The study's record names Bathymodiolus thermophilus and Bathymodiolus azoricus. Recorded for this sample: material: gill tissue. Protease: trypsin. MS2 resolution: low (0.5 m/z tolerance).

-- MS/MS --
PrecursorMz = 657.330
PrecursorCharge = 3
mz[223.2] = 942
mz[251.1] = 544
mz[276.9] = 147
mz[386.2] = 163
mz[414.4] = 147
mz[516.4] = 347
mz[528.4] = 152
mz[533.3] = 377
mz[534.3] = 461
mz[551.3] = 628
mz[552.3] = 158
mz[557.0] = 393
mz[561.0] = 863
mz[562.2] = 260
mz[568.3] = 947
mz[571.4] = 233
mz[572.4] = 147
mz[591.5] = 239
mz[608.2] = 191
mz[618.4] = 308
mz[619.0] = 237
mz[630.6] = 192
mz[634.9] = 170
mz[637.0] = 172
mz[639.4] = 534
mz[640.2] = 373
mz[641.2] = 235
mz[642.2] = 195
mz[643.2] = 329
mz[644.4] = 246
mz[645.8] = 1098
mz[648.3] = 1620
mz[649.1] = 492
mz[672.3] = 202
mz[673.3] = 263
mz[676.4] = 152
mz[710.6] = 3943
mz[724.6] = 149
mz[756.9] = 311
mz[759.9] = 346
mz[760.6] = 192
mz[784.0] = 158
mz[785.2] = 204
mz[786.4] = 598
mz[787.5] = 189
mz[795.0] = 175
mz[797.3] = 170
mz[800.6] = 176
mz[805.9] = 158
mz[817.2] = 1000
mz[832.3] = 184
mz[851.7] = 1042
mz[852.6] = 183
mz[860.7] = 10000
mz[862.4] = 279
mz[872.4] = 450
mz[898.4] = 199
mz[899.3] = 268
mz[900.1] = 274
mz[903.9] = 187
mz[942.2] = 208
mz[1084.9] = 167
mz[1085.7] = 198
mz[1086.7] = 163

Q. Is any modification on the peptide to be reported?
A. No, nothing to report.

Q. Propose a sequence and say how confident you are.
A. SYSNVIADFSDNHILFK
Posterior probability: 0.99
Not ruled out: none in contention

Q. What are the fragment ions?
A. 860.7 y15^2 | 710.6 y12^2 | 648.3 b12-18^2 | 851.7 y15-18^2 or y15-17^2 | 817.2 y14^2 | 568.3 y15-18^3 or y15-17^3 | 223.2 a2 | 561.0 y9^2 | 551.3 b5 | 251.1 b2 | 639.4 y5-18 | 533.3 b5-18 | 759.9 y13^2 | 618.4 y10^2 | 942.2 y16^2 | 552.3 b5 13C

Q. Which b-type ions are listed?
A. b2 and b5.

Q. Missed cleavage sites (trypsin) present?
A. Missed sites: 0.

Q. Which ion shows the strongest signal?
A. The peak at m/z 860.7 is y15^2: the last 15 residues (SNVIADFSDNHILFK), charge 2+.